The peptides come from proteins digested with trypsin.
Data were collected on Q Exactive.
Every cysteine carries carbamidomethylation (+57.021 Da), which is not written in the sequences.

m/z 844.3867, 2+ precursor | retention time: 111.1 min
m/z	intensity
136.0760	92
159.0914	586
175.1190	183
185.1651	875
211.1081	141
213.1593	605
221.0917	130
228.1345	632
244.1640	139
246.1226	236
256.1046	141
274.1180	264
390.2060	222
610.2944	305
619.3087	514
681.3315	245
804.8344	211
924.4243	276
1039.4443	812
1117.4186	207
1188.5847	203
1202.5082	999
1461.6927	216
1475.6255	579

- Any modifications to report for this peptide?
  None to report.

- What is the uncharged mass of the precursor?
  M = (m/z − 1.00728) × 2 = 1686.759 Da.

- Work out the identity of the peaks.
  175.1190 y1 +R, 390.2060 y3 +SQ, 610.2944 y5 +GY, 681.3315 y6 +A, 924.4243 y8 +NE, 1039.4443 y9 +D, 1202.5082 y10 +Y, 1475.6255 y12 +SW, 213.1593 b2 +LV, 185.1651 a2, 221.0917 int. GY, 246.1226 int. SW-CO, 274.1180 int. SW, 136.0760 immonium Y, 159.0914 immonium W

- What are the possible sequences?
  LVSWYDNEAGYSQR [99%]

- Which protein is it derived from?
  glyceraldehyde-3-phosphate dehydrogenase (phosphorylating) (THAPSDRAFT_28239, B8C246, Thalassiosira pseudonana), residues 590 to 603.

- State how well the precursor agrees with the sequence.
  Computed m/z 844.3892, giving -2.9 ppm error.

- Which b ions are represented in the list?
  b2.